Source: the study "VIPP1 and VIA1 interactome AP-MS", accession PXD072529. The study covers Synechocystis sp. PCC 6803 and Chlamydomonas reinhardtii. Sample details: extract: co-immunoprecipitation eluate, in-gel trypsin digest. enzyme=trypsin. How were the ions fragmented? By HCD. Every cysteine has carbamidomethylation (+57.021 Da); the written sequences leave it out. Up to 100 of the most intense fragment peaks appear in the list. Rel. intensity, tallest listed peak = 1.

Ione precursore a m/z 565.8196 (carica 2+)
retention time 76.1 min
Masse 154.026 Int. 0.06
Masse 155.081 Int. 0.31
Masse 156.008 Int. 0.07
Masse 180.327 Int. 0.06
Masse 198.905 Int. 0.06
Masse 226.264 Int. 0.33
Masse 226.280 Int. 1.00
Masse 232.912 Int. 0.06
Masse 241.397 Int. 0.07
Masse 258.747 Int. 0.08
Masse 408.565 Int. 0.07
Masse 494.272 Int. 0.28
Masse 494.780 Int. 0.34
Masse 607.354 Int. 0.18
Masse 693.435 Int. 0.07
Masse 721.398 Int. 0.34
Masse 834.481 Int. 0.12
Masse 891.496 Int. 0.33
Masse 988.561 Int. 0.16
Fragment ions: 494.272 is y4, 607.354 is y5, 721.398 is y6, 834.481 is y7, 891.496 is y8, 988.561 is y9, 494.780 is y9^2, 155.081 is internal-PG
Top hit: AAPGINLTAFR 0.99
Modifications: none | Theoretical neutral mass: 1129.6244 Da | Error: +0.2 ppm | Backbone bonds with an ion: 6 of 10 | Source protein: VWFA domain-containing protein (CHLRE_12g500550v5, A0A2K3D393) | Taxon: Chlamydomonas reinhardtii | Precursor neutral mass: 1129.625 Da | Order not shown by the fragments: T8-R11